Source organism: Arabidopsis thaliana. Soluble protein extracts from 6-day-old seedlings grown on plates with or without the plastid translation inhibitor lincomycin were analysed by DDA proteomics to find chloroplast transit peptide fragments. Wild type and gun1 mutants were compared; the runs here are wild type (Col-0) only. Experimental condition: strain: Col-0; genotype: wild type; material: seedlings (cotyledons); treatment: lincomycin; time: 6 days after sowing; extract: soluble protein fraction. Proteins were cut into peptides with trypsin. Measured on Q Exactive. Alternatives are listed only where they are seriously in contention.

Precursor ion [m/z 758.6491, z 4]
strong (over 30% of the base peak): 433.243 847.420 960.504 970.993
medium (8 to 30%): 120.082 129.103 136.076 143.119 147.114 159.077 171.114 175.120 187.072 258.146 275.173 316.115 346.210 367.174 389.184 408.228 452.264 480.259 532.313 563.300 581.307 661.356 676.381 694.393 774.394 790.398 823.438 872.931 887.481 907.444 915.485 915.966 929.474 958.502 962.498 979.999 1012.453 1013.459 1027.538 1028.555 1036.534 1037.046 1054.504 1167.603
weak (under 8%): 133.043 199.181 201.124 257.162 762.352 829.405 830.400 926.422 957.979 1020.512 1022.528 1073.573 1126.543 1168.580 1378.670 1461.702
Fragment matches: 147.114 is y1 | 275.173 is y2 | 346.210 is y3 | 433.243 is y4 | 532.313 is y5 | 661.356 is y6 | 790.398 is y7 | 847.420 is y8 | 960.504 is y9 | 367.174 is b4 | 480.259 is b5 | 581.307 is b6 | 694.393 is b7 | 823.438 is b8 | 1054.504 is b10 | 872.931 is b16^2 | 929.474 is b17^2 | 979.999 is b18^2 | 1036.534 is b19^2 | 962.498 is b27^3 | 129.103 is y1-18 | 257.162 is y2-18 | 258.146 is y2-17 | 829.405 is y8-18 | 830.400 is y8-17 | 563.300 is b6-18 | 676.381 is b7-18 | 970.993 is b18-18^2 | 1027.538 is b19-18^2 | 452.264 is a5 | 143.119 is int(IG-28) | 159.077 is int(AS) | 171.114 is int(IG) | 187.072 is int(GE) | 316.115 is int(GEE) | 133.043 is Imm-C(cam)
Plausible peptides: {"AASHITLEC[Carbamidomethyl]ALQTHPNITIIGEEVSAQK": "99%"}
PTMs: carbamidomethylation on C9
Elemental formula: C130H215N37O44S
Calculated mass: 3030.5444 Da
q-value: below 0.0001
Protein match: Pyrophosphate--fructose 6-phosphate 1-phosphotransferase subunit beta 1 (PFP-BETA1, Q8W4M5)
Protein's organism: Arabidopsis thaliana
Observed mass: 3030.567 Da
Order taken from the database: A1-H4, C9-A10, L11-N16